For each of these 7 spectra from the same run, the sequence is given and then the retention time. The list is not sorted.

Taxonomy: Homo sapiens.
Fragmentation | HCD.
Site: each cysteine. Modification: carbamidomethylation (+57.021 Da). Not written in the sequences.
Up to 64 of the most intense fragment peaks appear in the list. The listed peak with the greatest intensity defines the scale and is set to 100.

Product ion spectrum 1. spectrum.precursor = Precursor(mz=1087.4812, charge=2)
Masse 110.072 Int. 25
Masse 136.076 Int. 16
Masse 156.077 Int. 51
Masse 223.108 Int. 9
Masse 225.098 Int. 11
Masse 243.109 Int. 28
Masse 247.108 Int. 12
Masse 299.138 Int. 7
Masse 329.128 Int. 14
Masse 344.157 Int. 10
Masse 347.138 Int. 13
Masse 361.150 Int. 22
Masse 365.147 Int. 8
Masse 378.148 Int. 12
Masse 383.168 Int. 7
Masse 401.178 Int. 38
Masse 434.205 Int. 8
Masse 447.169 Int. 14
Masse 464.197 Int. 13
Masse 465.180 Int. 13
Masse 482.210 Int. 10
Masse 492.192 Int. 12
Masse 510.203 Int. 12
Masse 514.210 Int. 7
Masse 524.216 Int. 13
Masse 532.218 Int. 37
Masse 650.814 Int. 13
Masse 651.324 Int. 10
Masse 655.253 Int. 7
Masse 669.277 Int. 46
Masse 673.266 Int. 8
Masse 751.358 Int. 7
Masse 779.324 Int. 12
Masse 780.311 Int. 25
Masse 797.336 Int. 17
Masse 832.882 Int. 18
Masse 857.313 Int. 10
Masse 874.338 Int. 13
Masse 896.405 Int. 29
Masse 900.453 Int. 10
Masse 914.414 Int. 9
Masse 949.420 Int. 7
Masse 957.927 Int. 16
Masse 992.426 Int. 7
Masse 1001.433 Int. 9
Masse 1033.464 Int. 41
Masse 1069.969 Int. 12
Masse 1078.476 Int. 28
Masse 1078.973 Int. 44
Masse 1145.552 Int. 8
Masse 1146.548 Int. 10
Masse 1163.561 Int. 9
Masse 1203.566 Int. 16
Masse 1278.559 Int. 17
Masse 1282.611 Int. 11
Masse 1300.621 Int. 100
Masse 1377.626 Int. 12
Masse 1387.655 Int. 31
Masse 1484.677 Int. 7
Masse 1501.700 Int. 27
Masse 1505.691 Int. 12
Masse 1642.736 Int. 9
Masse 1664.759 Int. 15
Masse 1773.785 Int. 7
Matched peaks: 110.07 (immonium H), 136.08 (immonium Y), 156.08 (y_1), 225.10 (y_2-18), 243.11 (y_2), 329.13 (b_4-18), 344.16 (y_3), 347.14 (b_4), 365.15 (int(YNS)), 383.17 (y_4-18), 401.18 (y_4), 482.21 (a_5), 492.19 (b_5-18), 510.20 (b_5), 514.21 (y_5-18), 532.22 (y_5), 650.81 (y_12^2), 655.25 (b_6-18), 669.28 (y_6), 673.27 (b_6), 751.36 (y_14^2), 779.32 (y_7-18), 780.31 (y_7-17), 797.34 (y_7), 832.88 (y_15^2), 857.31 (b_8-17), 874.34 (b_8), 896.41 (y_8), 914.41 (y_16^2), 949.42 (y_17-17^2), 957.93 (y_17^2), 1001.43 (b_19-17^2), 1033.46 (y_9), 1078.48 (parent-18^2), 1078.97 (parent-17^2), 1146.55 (y_10), 1203.57 (y_11), 1278.56 (b_12), 1282.61 (y_12-18), 1300.62 (y_12), 1377.63 (b_13), 1387.66 (y_13), 1484.68 (y_14-17), 1501.70 (y_14), 1505.69 (b_14), 1642.74 (b_15), 1664.76 (y_15), 1773.79 (b_16)
Leading candidate: AGMSYYNSPGLHVQHMGTSH
Reliability: 99%
Elution time: 35.1 minutes

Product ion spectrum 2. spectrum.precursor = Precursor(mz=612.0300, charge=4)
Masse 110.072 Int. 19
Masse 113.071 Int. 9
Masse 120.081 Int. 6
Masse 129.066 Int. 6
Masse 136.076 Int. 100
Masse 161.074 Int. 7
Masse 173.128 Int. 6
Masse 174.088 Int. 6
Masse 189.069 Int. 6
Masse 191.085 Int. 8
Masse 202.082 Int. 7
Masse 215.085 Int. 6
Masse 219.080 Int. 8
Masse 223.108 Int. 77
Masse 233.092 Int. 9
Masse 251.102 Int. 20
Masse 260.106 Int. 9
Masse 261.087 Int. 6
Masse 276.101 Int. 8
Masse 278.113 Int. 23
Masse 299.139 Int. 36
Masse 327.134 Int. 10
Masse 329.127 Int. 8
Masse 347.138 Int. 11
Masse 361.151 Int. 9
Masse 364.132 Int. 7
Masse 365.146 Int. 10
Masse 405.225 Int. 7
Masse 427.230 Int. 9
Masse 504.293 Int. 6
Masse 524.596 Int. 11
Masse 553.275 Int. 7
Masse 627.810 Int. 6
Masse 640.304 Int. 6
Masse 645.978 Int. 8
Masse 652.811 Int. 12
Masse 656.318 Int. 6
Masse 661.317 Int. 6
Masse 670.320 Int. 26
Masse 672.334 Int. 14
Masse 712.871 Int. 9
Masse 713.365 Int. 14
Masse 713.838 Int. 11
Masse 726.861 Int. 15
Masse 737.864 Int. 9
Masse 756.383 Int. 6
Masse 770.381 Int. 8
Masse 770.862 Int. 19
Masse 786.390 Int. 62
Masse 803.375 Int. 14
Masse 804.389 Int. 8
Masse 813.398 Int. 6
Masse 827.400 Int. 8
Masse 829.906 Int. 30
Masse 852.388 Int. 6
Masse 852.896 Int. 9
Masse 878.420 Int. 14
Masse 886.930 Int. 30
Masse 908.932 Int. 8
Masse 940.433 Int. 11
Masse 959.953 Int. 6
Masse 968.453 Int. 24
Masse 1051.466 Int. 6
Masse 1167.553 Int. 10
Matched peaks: 110.07 (immonium H), 129.07 (b_2), 136.08 (immonium Y), 161.07 (int(GM-28)), 174.09 (int(NS-28)), 189.07 (int(GM)), 191.09 (int(MS-28)), 202.08 (int(NS)), 219.08 (int(MS)), 223.11 (int(SY-28)), 233.09 (int(SY-18)), 251.10 (int(SY)), 260.11 (b_3), 276.10 (int(GMS)), 278.11 (int(YN)), 299.14 (int(YY-28)), 327.13 (int(YY)), 329.13 (b_4-18), 347.14 (b_4), 365.15 (int(YNS)), 405.23 (int(PGLH)), 427.23 (y_4), 504.29 (int(PGLHV)), 524.60 (y_15^3), 645.98 (y_18^3), 652.81 (y_12^2), 672.33 (y_7), 737.86 (y_14^2), 786.39 (y_15^2), 803.38 (y_8), 829.91 (y_16^2), 878.42 (y_17-17^2), 886.93 (y_17^2), 940.43 (y_9), 959.95 (y_18-17^2), 968.45 (y_18^2), 1051.47 (y_10-17), 1167.55 (y_11)
Leading candidate: AGMSYYNSPGLHVQHMGTSHGIT
Reliability: 99%
Elution time: 37.9 minutes

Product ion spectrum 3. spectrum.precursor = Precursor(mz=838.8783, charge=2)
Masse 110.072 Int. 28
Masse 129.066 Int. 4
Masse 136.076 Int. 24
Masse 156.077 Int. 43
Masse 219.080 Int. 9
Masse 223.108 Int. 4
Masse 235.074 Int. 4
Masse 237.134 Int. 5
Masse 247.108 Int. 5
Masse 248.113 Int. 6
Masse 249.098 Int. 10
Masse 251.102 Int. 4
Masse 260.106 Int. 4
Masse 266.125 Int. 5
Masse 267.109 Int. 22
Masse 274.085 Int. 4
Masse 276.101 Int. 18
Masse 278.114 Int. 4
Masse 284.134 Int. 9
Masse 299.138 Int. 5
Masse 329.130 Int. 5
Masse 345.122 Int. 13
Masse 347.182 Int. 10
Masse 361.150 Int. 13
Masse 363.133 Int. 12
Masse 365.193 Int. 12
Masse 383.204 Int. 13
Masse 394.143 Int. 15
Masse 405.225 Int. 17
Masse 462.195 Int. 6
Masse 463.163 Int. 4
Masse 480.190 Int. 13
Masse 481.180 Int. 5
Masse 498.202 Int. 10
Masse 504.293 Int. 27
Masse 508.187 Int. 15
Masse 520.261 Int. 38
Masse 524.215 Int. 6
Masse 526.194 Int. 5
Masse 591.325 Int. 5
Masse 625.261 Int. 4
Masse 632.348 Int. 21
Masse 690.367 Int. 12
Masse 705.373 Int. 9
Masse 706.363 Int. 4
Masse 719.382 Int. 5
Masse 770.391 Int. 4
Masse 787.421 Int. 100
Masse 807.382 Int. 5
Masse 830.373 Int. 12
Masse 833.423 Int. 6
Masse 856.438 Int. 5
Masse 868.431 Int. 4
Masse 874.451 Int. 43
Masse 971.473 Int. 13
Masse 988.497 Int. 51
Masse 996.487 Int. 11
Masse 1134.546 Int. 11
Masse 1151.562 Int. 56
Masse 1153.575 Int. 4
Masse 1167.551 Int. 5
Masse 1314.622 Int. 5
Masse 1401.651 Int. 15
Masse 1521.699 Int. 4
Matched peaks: 110.07 (immonium H), 129.07 (b_2), 136.08 (immonium Y), 156.08 (y_1), 223.11 (int(SY-28)), 235.07 (int(M[Oxidation]S)), 237.13 (int(HV)), 251.10 (int(SY)), 266.13 (y_2-18), 267.11 (y_2-17), 276.10 (b_3), 278.11 (int(YN)), 284.13 (y_2), 345.12 (b_4-18), 363.13 (b_4), 365.19 (y_3-18), 383.20 (y_3), 405.23 (int(PGLH)), 462.20 (b_5-64), 498.20 (a_5), 504.29 (int(PGLHV)), 508.19 (b_5-18), 520.26 (y_4), 526.19 (b_5), 625.26 (b_6-64), 632.35 (int(PGLHVQ)), 690.37 (y_6), 770.39 (y_7-17), 787.42 (y_7), 830.37 (parent-17^2), 856.44 (y_8-18), 874.45 (y_8), 971.47 (y_9-17), 988.50 (y_9), 1151.56 (y_10), 1314.62 (y_11), 1401.65 (y_12)
Leading candidate: AGM[Oxidation]SYYNSPGLHVQH
Reliability: 99%
Elution time: 34.3 minutes

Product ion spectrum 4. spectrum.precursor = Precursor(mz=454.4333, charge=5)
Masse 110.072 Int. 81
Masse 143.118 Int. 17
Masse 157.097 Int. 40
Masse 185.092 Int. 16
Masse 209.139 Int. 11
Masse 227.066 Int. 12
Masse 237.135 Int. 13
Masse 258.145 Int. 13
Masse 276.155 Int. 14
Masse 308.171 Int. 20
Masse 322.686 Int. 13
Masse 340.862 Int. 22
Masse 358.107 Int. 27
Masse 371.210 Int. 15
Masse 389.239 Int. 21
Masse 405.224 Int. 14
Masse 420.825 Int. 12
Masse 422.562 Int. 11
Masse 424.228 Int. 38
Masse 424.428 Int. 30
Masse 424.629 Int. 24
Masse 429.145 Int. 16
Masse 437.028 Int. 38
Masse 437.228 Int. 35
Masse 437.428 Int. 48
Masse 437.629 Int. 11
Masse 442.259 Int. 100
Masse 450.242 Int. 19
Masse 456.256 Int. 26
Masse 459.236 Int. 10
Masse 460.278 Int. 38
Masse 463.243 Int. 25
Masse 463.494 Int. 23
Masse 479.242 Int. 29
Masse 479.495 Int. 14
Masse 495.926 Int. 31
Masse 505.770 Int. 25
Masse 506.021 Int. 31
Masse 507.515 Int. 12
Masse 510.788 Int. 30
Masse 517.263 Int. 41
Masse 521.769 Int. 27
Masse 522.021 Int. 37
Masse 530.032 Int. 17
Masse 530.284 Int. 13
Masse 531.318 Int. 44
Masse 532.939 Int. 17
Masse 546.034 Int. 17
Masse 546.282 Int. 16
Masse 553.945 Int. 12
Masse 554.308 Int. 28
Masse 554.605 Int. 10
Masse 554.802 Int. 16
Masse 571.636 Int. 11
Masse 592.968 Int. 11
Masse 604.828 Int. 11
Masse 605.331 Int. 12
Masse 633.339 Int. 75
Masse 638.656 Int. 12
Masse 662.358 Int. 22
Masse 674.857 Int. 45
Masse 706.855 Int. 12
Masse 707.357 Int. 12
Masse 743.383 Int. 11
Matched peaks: 110.07 (immonium H), 157.10 (a_2), 185.09 (b_2), 308.17 (int(GLH)), 340.86 (y_9^3), 405.22 (int(PGLH)), 422.56 (y_12^3), 437.03 (y_20^5), 437.23 (y_20^5 13C), 437.43 (y_20^5 13C2), 437.63 (y_20^5 13C3), 442.26 (y_8^2), 456.26 (y_4), 510.79 (y_9^2), 517.26 (y_14^3), 554.31 (y_10^2), 592.97 (y_16^3), 604.83 (y_11^2), 605.33 (y_11^2 13C), 633.34 (y_12^2), 638.66 (y_17^3), 674.86 (y_13-64^2), 706.86 (y_13^2), 707.36 (y_13^2 13C)
Leading candidate: SPGLHVQHM[Oxidation]GTSHGITRPSPR
Reliability: 99%
Elution time: 28.4 minutes

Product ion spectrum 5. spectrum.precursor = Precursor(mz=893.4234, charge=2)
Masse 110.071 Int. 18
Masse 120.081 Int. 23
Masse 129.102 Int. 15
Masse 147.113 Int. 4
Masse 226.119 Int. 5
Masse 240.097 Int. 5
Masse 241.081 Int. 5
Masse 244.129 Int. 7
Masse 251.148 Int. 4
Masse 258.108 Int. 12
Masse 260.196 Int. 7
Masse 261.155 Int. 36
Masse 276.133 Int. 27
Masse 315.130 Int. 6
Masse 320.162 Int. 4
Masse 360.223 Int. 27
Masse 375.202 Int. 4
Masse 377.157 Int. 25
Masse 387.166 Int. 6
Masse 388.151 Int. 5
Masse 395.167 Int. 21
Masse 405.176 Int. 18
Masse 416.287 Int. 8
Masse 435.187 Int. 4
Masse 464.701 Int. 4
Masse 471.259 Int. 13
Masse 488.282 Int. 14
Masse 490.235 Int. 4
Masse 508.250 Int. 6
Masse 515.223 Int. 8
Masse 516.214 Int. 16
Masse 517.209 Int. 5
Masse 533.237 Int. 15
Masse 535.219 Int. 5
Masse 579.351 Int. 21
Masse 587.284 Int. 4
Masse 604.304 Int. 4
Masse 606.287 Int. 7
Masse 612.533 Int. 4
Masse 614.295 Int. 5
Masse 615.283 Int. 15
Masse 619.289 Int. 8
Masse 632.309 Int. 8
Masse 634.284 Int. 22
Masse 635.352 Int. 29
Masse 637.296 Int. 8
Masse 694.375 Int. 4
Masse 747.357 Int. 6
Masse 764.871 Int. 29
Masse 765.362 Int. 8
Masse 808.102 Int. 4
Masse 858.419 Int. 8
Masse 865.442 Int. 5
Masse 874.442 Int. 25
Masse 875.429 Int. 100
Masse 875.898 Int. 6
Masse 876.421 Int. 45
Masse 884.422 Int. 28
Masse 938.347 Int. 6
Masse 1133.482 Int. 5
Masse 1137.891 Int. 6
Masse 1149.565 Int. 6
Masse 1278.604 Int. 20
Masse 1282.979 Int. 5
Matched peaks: 110.07 (immonium H), 120.08 (immonium F), 129.10 (y_1-18), 147.11 (y_1), 240.10 (b_2-18), 241.08 (b_2-17), 244.13 (y_2-17), 251.15 (int(HL)), 258.11 (b_2), 261.16 (y_2), 276.13 (int(FQ)), 360.22 (y_3), 375.20 (int(FQV)), 377.16 (b_3-18), 387.17 (int(QEF-18)), 395.17 (b_3), 405.18 (int(QEF)), 471.26 (y_4-17), 488.28 (y_4), 490.24 (b_4-18), 508.25 (b_4), 533.24 (int(QEFQ)), 619.29 (b_5-18), 635.35 (y_5), 637.30 (b_5), 764.87 (y_12^2), 765.36 (b_6), 874.44 (y_7-18), 875.43 (y_7-17), 884.42 (parent-18^2), 1133.48 (b_9-18), 1149.57 (y_9), 1278.60 (y_10)
Leading candidate: EQHLEQEQEFQVNK
Reliability: 99%
Elution time: 36.9 minutes

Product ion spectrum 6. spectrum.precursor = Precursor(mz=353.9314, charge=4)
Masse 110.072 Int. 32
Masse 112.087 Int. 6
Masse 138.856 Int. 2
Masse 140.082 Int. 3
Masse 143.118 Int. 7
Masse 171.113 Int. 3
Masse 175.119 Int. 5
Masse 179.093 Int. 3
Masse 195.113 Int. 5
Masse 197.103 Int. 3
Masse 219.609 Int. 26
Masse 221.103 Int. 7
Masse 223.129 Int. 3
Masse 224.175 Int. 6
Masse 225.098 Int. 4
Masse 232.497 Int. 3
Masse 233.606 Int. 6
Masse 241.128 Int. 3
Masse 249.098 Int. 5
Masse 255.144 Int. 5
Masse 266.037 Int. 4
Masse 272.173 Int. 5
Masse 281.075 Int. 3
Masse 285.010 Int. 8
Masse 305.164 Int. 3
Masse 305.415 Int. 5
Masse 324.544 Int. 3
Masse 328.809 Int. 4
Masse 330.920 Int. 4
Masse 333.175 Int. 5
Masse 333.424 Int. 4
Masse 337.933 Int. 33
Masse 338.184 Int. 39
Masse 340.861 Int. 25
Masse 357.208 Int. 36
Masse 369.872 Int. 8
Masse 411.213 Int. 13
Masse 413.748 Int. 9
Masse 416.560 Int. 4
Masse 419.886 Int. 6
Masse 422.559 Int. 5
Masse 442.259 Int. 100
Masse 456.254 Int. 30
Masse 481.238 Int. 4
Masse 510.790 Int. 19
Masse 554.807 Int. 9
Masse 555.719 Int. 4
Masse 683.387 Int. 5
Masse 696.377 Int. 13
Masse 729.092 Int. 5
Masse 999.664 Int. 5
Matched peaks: 110.07 (immonium H), 112.09 (immonium R-17), 143.12 (int(GI-28)), 171.11 (int(GI)), 175.12 (y_1), 197.10 (int(SH-28)), 225.10 (int(SH)), 255.14 (y_2-17), 272.17 (y_2), 337.93 (parent-64^4), 338.18 (parent-64^4 13C), 340.86 (y_9^3), 357.21 (y_6^2), 369.87 (y_10^3), 413.75 (y_7^2), 422.56 (y_12^3), 442.26 (y_8^2), 456.25 (y_4), 510.79 (y_9^2), 696.38 (y_6-17)
Leading candidate: M[Oxidation]GTSHGITRPSPR
Reliability: 99%
Elution time: 20.7 minutes

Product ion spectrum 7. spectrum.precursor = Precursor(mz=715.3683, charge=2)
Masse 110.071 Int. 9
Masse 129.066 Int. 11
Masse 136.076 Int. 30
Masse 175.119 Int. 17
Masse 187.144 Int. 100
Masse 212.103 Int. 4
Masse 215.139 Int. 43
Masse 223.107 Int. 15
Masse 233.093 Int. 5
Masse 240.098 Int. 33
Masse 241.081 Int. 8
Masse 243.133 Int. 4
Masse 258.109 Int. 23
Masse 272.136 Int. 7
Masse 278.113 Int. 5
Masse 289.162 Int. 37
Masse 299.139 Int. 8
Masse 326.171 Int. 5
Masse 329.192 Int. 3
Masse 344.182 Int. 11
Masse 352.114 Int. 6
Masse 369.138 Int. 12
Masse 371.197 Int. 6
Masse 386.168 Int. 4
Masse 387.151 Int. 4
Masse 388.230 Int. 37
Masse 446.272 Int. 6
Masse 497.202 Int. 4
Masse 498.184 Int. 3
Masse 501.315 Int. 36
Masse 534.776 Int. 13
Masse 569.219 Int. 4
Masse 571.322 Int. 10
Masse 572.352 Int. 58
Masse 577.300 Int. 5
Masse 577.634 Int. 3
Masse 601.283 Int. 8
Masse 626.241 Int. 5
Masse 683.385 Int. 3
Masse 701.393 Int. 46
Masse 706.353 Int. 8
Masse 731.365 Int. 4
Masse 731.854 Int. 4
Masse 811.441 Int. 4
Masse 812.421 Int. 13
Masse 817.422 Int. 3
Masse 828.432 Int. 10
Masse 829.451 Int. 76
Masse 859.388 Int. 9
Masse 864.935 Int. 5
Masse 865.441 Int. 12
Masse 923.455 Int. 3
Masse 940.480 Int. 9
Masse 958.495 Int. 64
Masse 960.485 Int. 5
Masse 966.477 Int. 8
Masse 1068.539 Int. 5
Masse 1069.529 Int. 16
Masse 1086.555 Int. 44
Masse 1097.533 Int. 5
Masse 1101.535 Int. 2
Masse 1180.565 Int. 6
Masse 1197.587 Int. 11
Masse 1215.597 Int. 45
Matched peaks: 175.12 (y_1), 187.14 (a_2), 215.14 (b_2), 240.10 (int(EQ-18)), 243.13 (int(LE)), 258.11 (int(EQ)), 272.14 (y_2-17), 289.16 (y_2), 326.17 (b_3-18), 344.18 (b_3), 369.14 (int(EQE-18)), 386.17 (int(QEQ)), 387.15 (int(EQE)), 388.23 (y_3), 501.32 (y_4), 534.78 (y_9-18^2), 572.35 (y_5), 601.28 (b_5), 683.39 (y_6-18), 701.39 (y_6), 811.44 (y_7-18), 812.42 (y_7-17), 829.45 (y_7), 940.48 (y_8-18), 958.50 (y_8), 1068.54 (y_9-18), 1069.53 (y_9-17), 1086.56 (y_9), 1197.59 (y_10-18), 1215.60 (y_10)
Leading candidate: TLEQEQEALVNR
Reliability: 99%
Elution time: 35.2 minutes